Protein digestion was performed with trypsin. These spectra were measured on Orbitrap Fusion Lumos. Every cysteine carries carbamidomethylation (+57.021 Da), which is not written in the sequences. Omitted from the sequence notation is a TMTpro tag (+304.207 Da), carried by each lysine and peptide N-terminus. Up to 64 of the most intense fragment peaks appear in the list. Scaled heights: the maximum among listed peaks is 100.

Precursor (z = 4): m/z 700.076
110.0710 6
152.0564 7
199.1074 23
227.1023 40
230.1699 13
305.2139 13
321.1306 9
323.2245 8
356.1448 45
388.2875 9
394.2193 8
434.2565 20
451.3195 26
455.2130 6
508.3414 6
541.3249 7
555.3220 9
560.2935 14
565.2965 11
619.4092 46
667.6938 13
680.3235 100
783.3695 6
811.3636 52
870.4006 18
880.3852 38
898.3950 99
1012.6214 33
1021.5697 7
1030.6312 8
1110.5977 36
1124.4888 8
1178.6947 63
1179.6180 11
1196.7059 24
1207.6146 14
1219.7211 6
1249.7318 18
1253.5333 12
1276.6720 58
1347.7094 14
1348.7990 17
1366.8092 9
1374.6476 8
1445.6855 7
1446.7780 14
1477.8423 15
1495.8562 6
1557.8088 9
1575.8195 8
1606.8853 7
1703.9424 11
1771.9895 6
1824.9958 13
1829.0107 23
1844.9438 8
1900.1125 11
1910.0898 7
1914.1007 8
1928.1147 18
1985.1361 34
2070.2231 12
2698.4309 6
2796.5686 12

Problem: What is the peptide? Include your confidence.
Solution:
* EMDMSPEEVAPS[Phospho]PRAS[Phospho]PAK, 99%

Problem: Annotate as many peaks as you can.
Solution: b3 at 680.32 | b5 at 898.40 | y9-H3PO4 at 1276.67 | b4 at 811.36 | y3 at 619.41 | internal PEE at 356.14 | internal PE at 227.10 | b5-H2O at 880.39 | y7 at 1110.60 | y7-H3PO4 at 1012.62 | y1 at 451.32 | internal PE-CO at 199.11 | b1 at 434.26 | a5 at 870.40 | y10-H3PO4 at 1347.71 | y11-H3PO4 at 1446.78 | intact tag at 305.21 | b8 at 1253.53 | b2 at 565.30 | y8-H3PO4 at 1179.62 | b7 at 1124.49 | y12-H3PO4 at 1575.82 | y9 at 1374.65 | y10 at 1445.69 | a4 at 783.37 | internal PEEV at 455.21